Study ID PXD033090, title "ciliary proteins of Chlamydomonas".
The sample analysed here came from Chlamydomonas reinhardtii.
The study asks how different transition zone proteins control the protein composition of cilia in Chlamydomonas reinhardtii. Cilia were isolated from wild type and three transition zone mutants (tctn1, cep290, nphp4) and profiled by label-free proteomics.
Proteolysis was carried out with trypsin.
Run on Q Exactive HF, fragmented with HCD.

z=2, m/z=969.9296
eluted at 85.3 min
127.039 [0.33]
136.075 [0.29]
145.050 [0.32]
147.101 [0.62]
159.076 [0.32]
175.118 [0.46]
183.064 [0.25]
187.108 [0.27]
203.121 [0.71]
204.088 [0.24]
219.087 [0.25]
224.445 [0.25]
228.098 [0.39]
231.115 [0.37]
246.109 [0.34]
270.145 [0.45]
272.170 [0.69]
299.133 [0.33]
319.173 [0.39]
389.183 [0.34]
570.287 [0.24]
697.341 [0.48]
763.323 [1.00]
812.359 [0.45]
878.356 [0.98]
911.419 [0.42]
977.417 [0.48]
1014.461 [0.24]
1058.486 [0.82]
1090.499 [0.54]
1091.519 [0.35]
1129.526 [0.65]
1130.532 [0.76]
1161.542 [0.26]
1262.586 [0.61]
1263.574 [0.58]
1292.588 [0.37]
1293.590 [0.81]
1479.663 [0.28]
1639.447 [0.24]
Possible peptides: unassigned
Precursor neutral mass: 1937.845 Da